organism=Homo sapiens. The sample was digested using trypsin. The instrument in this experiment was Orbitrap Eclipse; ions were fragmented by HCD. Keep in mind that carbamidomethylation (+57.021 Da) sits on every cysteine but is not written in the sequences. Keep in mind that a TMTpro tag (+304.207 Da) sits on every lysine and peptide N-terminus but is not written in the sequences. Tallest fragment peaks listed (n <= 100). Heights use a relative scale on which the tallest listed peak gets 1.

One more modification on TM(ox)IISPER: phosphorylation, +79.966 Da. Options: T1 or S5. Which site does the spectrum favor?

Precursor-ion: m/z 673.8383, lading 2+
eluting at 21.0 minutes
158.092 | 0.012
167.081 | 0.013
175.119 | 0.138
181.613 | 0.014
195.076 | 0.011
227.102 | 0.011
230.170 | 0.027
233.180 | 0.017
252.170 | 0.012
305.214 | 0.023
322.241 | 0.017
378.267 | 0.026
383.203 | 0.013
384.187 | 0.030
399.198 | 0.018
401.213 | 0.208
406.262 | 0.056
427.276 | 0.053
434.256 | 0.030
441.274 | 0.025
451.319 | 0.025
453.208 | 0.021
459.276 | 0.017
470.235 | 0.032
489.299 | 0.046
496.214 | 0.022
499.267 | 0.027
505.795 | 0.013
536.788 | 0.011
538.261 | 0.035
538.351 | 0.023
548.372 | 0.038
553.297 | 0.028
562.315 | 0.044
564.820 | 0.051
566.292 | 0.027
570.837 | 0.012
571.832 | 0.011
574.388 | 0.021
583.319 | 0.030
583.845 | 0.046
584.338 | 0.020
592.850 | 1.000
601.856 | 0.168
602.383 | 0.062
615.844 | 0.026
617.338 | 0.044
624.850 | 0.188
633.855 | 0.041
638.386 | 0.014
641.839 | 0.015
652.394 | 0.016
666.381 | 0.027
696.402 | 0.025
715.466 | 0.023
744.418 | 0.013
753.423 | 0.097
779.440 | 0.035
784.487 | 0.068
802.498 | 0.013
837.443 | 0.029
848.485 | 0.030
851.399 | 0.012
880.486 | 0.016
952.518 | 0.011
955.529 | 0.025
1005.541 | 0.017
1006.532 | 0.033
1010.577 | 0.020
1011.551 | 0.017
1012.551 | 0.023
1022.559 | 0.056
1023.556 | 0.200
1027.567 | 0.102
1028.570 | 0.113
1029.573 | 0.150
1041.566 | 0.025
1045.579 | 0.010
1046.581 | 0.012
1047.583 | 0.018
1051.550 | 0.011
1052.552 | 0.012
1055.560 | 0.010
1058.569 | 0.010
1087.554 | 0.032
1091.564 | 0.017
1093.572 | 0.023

S5 is the modified position, so the peptide reads TM(ox)IIS(ph)PER. Evidence: b1+ at 406.262, b2+ at 553.297 and b3+ at 666.381. Fits S5. Does not fit T1.

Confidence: 99%
Assigned peaks: 401.213 [y3+], 624.850 [precursor-H3PO4++], 175.119 [y1+], 602.383 [b3-CH4SO+], 406.262 [b1+], 489.299 [b2-CH4SO+], 470.235 [y4-H3PO4+], 583.319 [y5-H3PO4+], 848.485 [b5-H3PO4+], 384.187 [y3-NH3+], 553.297 [b2+], 666.381 [b3+], 378.267 [a1+], 696.402 [y6-H3PO4+], 305.214 [intact tag], 715.466 [b4-CH4SO+], 641.839 [precursor-CH4SO++], 638.386 [a3+], 383.203 [y3-H2O+], 158.092 [y1-NH3+]